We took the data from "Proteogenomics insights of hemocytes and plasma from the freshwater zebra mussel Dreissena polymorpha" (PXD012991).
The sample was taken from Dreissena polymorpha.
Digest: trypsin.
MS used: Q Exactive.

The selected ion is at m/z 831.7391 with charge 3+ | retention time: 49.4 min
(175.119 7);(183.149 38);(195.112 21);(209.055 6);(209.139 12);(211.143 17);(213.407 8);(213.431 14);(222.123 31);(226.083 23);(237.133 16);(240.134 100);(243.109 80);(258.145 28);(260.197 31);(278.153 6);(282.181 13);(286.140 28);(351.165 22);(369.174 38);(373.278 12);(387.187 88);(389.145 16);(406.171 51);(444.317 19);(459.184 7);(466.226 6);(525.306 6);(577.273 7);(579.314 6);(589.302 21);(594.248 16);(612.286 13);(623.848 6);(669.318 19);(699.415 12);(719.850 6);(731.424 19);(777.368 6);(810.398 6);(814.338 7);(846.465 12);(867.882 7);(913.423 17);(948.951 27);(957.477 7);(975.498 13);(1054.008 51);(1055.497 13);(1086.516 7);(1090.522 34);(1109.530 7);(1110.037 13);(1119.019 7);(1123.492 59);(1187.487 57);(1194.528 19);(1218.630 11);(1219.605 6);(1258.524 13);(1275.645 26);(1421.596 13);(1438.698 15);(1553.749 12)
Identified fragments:
260.197 → y2 +LK
373.278 → y3 +L
444.317 → y4 +A
731.424 → y7 +SAE
846.465 → y8 +D
975.498 → y9 +E
1090.522 → y10 +D
1218.630 → y11 +K
1275.645 → y12 +G
1438.698 → y13 +Y
719.850 → y13^2
1553.749 → y14 +D
777.368 → y14^2
913.423 → y17^2 +SNA
948.951 → y18^2 +A
1054.008 → y20^2 +PI
258.145 → b2 +EK
387.187 → b3 +E
1055.497 → b10
957.477 → y9-H2O
1109.530 → y21-H2O^2
1110.037 → y21-NH3^2
240.134 → b2-H2O
369.174 → b3-H2O
466.226 → b4-H2O
579.314 → b5-H2O
183.149 → PI-CO internal
211.143 → PI internal
282.181 → PIA internal
Assignment: EKEPIASNADYGKDEDSAEALLK (confidence 99%)
Intensity explained: 51%
Cleavages seen: 15 of 22
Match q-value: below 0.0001